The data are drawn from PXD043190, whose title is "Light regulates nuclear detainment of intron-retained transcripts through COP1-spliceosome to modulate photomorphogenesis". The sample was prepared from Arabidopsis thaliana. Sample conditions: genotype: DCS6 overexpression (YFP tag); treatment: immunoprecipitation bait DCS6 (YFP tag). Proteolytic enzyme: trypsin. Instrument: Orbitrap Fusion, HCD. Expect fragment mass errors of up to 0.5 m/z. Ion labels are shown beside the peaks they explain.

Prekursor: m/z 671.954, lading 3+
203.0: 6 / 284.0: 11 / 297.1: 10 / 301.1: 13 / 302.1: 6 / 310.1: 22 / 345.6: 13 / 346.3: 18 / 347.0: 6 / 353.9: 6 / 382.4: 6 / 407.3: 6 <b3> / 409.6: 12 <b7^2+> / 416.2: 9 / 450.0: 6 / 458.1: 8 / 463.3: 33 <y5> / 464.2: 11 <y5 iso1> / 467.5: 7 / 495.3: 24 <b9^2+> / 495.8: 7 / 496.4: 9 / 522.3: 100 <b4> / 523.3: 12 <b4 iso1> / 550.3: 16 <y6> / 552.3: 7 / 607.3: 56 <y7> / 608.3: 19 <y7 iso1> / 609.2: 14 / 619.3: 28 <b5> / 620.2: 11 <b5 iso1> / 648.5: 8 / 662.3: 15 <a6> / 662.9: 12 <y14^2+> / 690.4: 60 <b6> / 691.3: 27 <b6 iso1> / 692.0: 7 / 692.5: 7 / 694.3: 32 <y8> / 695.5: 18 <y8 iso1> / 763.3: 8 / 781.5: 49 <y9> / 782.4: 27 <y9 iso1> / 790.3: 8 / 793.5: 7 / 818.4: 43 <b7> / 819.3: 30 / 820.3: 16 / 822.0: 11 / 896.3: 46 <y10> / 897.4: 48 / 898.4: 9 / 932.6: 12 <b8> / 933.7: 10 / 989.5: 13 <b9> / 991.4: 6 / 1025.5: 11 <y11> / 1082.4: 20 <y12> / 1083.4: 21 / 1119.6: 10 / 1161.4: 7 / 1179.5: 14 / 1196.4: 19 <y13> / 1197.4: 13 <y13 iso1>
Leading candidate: RYSDPAQNGEDSSGSGGSSR
Confidence: 99%
Matched intensity: 65%
Residues the ladder does not order: R1-S3, G16-R20